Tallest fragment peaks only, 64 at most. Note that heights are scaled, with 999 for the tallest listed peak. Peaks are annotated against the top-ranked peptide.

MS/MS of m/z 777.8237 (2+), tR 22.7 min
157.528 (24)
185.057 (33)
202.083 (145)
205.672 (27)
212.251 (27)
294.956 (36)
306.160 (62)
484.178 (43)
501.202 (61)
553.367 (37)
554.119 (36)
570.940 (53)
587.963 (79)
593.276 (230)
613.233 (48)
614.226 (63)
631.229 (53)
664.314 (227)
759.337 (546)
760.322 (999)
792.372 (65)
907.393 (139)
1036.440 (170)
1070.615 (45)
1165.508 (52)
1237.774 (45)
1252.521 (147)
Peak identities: 306.160 = y2 | 593.276 = y5 | 664.314 = y6 | 792.372 = y7 | 907.393 = y8 | 1036.440 = y9 | 1252.521 = y11 | 202.083 = b2 | 185.057 = b2-NH3 | 501.202 = b5-H2O | 631.229 = b6-NH3
Peptide call: SNTSEQ[+0.9840]DQAGTEMR, probability 0.99
Modified residues: deamidation on Q6
Elemental formula: C58H95N19O29S
Calculated monoisotopic mass: 1553.6264 Da
Mass error: +4.2 ppm
From protein: Cingulin-like protein 1 (CGNL1, Q0VF96)
Organism: Homo sapiens
Measured neutral mass: 1553.633 Da
Stretches of unproven order: S1-N2, S4-E5, G10-E12, M13-R14

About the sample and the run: The sample is from Homo sapiens. The peptides come from proteins digested with trypsin. MS/MS fragmentation: HCD.